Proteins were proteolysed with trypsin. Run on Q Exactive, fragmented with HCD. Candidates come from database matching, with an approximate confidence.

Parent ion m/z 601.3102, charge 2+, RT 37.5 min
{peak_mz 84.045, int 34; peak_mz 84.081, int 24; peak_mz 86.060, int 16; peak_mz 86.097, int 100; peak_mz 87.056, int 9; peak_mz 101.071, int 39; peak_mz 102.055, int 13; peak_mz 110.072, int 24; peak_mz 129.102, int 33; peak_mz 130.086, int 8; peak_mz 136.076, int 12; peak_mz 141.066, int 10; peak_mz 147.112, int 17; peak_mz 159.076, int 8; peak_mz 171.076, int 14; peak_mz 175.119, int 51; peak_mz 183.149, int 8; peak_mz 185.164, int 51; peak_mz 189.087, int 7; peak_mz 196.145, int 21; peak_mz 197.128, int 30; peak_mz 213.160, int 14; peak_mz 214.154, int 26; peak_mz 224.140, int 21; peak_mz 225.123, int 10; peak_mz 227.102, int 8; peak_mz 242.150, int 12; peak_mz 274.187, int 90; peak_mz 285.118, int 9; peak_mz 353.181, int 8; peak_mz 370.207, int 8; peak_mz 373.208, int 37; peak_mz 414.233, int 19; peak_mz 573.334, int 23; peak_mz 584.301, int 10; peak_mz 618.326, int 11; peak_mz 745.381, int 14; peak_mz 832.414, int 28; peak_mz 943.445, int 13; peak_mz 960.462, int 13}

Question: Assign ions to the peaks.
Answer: y1 +R = 175.119, y2 +V = 274.187, y5 +ALD = 573.334, y7 +GD = 745.381, y8 +S = 832.414, b2 +QL = 242.150, b3 +Q = 370.207, y9-NH3 = 943.445, b2-H2O = 224.140, b2-NH3 = 225.123, b3-NH3 = 353.181, a1 = 101.071, a2 = 214.154, imm Q-NH3 = 84.045, imm L/I = 86.097

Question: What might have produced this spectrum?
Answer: QLQSGDALDVR
Assignment confidence: 0.99

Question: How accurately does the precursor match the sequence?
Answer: The deviation from the calculated m/z of 601.3122 is -3.3 ppm.

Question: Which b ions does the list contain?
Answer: b2 and b3.

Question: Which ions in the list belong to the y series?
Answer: y1, y2, y5, y7 and y8.

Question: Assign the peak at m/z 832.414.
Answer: The peak at m/z 832.414 is assigned to y8, which represents the last 8 residues (SGDALDVR), charge 1+.